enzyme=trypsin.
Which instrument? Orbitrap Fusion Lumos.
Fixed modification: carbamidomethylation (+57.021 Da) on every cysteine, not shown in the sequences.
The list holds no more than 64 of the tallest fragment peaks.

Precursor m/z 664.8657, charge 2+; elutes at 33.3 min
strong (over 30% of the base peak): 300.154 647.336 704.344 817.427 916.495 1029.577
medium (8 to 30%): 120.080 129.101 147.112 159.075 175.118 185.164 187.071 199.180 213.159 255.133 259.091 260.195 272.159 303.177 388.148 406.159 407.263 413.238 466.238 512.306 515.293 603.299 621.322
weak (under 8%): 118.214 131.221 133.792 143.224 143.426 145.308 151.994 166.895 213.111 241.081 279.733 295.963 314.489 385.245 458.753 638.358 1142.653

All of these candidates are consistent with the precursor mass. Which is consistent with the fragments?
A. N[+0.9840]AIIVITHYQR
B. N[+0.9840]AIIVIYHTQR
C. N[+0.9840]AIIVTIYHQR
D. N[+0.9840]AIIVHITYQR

The peptide is N[+0.9840]AIIVITHYQR (A). The b and y ion matches total 15 for A, 13 for B, 13 for C and 13 for D.

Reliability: very strong, 98%
Ions assigned: 159.08 -> a2; 175.12 -> y1; 185.16 -> IV-CO internal; 187.07 -> b2; 213.16 -> IV internal; 272.16 -> a3; 300.15 -> b3; 303.18 -> y2; 385.25 -> a4; 413.24 -> b4; 458.75 -> y7^2; 466.24 -> y3; 512.31 -> b5; 515.29 -> y8^2; 603.30 -> y4; 704.34 -> y5; 817.43 -> y6; 916.50 -> y7; 1029.58 -> y8; 1142.65 -> y9